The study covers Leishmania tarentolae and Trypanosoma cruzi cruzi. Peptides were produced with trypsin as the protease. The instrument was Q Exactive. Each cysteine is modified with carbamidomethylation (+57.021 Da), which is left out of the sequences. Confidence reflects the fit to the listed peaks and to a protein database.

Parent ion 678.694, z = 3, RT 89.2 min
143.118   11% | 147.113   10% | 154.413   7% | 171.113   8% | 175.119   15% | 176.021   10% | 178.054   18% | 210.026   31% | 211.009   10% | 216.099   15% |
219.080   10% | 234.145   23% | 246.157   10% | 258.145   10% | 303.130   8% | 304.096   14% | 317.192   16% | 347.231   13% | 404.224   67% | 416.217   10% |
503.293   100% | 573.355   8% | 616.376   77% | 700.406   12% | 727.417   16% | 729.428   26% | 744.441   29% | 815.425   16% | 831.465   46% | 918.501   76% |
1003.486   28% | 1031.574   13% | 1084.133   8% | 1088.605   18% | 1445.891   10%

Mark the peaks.
175.119 = y1 +R, 246.157 = y2 +A, 317.192 = y3 +A, 404.224 = y4 +S, 503.293 = y5 +V, 616.376 = y6 +L, 744.441 = y7 +Q, 831.465 = y8 +S, 918.501 = y9 +S, 1031.574 = y10 +L, 1088.605 = y11 +G, 700.406 = b7, 815.425 = b8 +D, 1003.486 = b10 +MG, 727.417 = y7-NH3, 171.113 = b3-NH3(2+), 216.099 = int. SQ, 258.145 = int. GLS, 303.130 = int. SSQ, 304.096 = int. DMG, 416.217 = int. LSSQ

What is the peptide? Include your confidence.
TKKGDAVDMGLSSQLVSAAR, probability 99%